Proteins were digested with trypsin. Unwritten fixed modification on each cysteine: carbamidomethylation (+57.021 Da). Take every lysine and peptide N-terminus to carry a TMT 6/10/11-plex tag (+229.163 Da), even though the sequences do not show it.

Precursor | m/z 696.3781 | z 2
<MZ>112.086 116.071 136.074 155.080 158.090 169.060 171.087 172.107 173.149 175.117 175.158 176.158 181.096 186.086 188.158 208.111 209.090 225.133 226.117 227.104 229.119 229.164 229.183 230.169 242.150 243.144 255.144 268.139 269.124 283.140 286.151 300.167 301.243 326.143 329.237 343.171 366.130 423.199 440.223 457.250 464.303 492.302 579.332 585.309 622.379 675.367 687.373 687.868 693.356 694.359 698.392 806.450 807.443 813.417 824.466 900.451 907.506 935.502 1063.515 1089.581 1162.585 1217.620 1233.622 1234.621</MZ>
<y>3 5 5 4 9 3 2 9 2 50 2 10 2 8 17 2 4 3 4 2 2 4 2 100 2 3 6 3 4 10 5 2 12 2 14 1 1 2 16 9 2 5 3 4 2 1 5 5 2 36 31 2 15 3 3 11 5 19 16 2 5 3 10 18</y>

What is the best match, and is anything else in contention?
#1 VYSDLQPGQR - 99%

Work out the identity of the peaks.
175.117	y1
457.250	y4
585.309	y5
698.392	y6
813.417	y7
900.451	y8
1063.515	y9
329.237	b1
492.302	b2
579.332	b3
694.359	b4
807.443	b5
935.502	b6
1089.581	b8
158.090	y1-NH3
286.151	y2-NH3
343.171	y3-NH3
440.223	y4-NH3
301.243	a1
464.303	a2
907.506	a6
687.373	p-H2O²⁺
687.868	p-NH3²⁺
155.080	internal PG
186.086	internal GQ
226.117	internal QP
229.119	internal DL
242.150	internal LQ
283.140	internal QPG
366.130	internal YSD
112.086	immonium R-NH3
136.074	immonium Y
230.169	cleaved tag

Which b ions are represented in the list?
b1, b2, b3, b4, b5, b6 and b8.

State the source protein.
Acyltransferase (A0A873A8Y9, Haematococcus lacustris), residues 19 to 28; it is shared, with other genes numbering 2.